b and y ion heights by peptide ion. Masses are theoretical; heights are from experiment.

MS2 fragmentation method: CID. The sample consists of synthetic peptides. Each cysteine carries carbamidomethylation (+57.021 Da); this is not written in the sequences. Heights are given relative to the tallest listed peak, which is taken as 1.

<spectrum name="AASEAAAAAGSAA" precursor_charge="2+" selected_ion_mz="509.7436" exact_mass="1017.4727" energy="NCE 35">
<masses>501.230 447.220 572.267 643.305 376.183 518.257 714.342 430.193 589.294 305.146 359.156 660.331 858.395 929.432 771.363 789.374 161.092 230.114 248.124 876.406</masses>
<heights>1.000 0.900 0.790 0.560 0.470 0.370 0.260 0.180 0.150 0.140 0.070 0.070 0.070 0.070 0.050 0.050 0.030 0.020 0.020 0.020</heights>
<ann>"b6" "y6" "b7" "b8" "y5" "y7" "b9" "b5" "y8" "y4" "b4" "y9" "b11" "b12" "b10" "y10" "y2" "b3" "y3" "y11"</ann>
</spectrum>

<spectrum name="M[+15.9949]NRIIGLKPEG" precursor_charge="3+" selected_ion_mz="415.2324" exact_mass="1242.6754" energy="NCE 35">
<masses>600.335 531.271 322.681 266.139 357.213 713.419 584.829 543.314 430.230 548.827 300.671 351.192 491.806 644.355 302.135 471.781 209.597 262.086 272.160 418.187 701.376 814.460 520.308</masses>
<heights>1.000 0.490 0.390 0.160 0.140 0.140 0.100 0.090 0.070 0.070 0.060 0.060 0.050 0.050 0.040 0.030 0.020 0.020 0.020 0.020 0.020 0.020 0.010</heights>
<ann>"y6" "b4" "b5(2+)" "b4(2+)" "y7(2+)" "y7" "b10(2+)" "y5" "y4" "y10(2+)" "y6(2+)" "b6(2+)" "y9(2+)" "b5" "y3" "b8(2+)" "b3(2+)" "b2" "y5(2+)" "b3" "b6" "b7" "b9(2+)"</ann>
</spectrum>

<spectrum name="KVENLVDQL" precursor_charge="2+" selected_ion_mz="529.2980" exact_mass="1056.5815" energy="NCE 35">
<masses>683.409 375.187 584.340 463.751 926.494 798.436 474.256 357.213 701.383 260.160 471.256 399.721 587.340 830.425 228.171 342.208</masses>
<heights>1.000 0.470 0.280 0.270 0.270 0.210 0.180 0.150 0.090 0.070 0.070 0.060 0.060 0.030 0.020 0.020</heights>
<ann>"b6" "y3" "b5" "b8(2+)" "b8" "b7" "y4" "b3" "y6" "y2" "b4" "b7(2+)" "y5" "y7" "b2" "b6(2+)"</ann>
</spectrum>

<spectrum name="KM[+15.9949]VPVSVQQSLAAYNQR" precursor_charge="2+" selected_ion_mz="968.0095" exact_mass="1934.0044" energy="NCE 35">
<masses>1560.813 780.910 1178.591 651.321 1364.692 722.358 580.284 922.474 1050.533 830.444 903.962 1277.660 375.206 417.220 757.428 835.442 1213.661 1284.698 1355.735 1659.881 571.327 885.486 1518.798</masses>
<heights>1.000 0.533 0.533 0.467 0.467 0.400 0.333 0.267 0.267 0.200 0.200 0.200 0.133 0.133 0.133 0.133 0.133 0.133 0.133 0.133 0.067 0.067 0.067</heights>
<ann>"y14" "y14(2+)" "y10" "y5" "y12" "y6" "y4" "y8" "y9" "y15(2+)" "y16(2+)" "y11" "b3" "y3" "b7" "y7" "b11" "b12" "b13" "y15" "b5" "b8" "b14"</ann>
</spectrum>

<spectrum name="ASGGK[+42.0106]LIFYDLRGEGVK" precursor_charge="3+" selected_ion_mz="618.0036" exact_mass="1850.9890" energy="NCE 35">
<masses>847.467 705.393 592.309 818.956 379.730 648.851 790.446 518.775 890.983 443.225 556.309 669.393 853.449 437.243 873.479 489.267 604.322 710.883 1094.552</masses>
<heights>1.000 0.460 0.170 0.170 0.160 0.140 0.100 0.070 0.070 0.050 0.040 0.030 0.030 0.020 0.020 0.010 0.010 0.010 0.010</heights>
<ann>"y15(2+)" "y12(2+)" "y10(2+)" "y14(2+)" "y7(2+)" "y11(2+)" "y13(2+)" "y9(2+)" "y16(2+)" "b5" "b6" "b7" "b16(2+)" "y8(2+)" "y8" "y5" "b11(2+)" "b13(2+)" "b10"</ann>
</spectrum>

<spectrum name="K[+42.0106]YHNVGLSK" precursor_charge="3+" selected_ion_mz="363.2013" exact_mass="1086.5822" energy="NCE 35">
<masses>404.250 234.145 342.677 293.143 347.229 459.246 471.235 585.278 377.714 334.176 147.113 503.319 427.730 371.188 236.121 309.184 617.362 741.368 252.163 684.346 174.118 202.629 854.452</masses>
<heights>1.000 0.360 0.360 0.310 0.280 0.270 0.250 0.160 0.150 0.130 0.090 0.090 0.080 0.060 0.050 0.050 0.040 0.040 0.030 0.030 0.020 0.020 0.010</heights>
<ann>"y4" "y2" "b5(2+)" "b4(2+)" "y3" "y8(2+)" "b3" "b4" "y7(2+)" "b2" "y1" "y5" "b7(2+)" "b6(2+)" "b3(2+)" "y6(2+)" "y6" "b6" "y5(2+)" "b5" "y3(2+)" "y4(2+)" "b7"</ann>
</spectrum>

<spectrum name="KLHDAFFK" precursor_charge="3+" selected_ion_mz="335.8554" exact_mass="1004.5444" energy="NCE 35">
<masses>439.232 441.250 512.287 247.640 430.227 283.158 314.160 627.314 294.181 379.245 382.690 147.113 190.126 221.128 256.647 356.692 242.186 494.272 565.309 147.594</masses>
<heights>1.000 0.730 0.480 0.410 0.410 0.350 0.280 0.140 0.130 0.120 0.110 0.100 0.100 0.050 0.050 0.050 0.030 0.020 0.020 0.010</heights>
<ann>"y7(2+)" "y3" "y4" "b4(2+)" "b7(2+)" "b5(2+)" "y5(2+)" "y5" "y2" "b3" "y6(2+)" "y1" "b3(2+)" "y3(2+)" "y4(2+)" "b6(2+)" "b2" "b4" "b5" "y2(2+)"</ann>
</spectrum>

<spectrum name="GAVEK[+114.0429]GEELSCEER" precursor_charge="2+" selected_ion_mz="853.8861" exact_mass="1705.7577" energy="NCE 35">
<masses>1108.458 680.267 793.351 675.801 599.315 922.393 789.857 1027.505 593.235 740.323 1051.436 1350.595 785.379 914.421 1114.537 825.375 304.162 433.204 1403.611 656.336 1274.568 1532.653 557.772 1479.638 357.177 637.788</masses>
<heights>1.000 0.640 0.350 0.340 0.290 0.290 0.280 0.260 0.230 0.200 0.150 0.140 0.130 0.120 0.120 0.070 0.060 0.060 0.060 0.050 0.050 0.050 0.040 0.040 0.030 0.010</heights>
<ann>"y9" "y5" "y6" "y10(2+)" "b5" "y7" "y12(2+)" "b9" "y4" "y11(2+)" "y8" "y10" "b7" "b8" "b10" "y13(2+)" "y2" "y3" "b12" "b6" "b11" "b13" "b10(2+)" "y11" "b4" "b11(2+)"</ann>
</spectrum>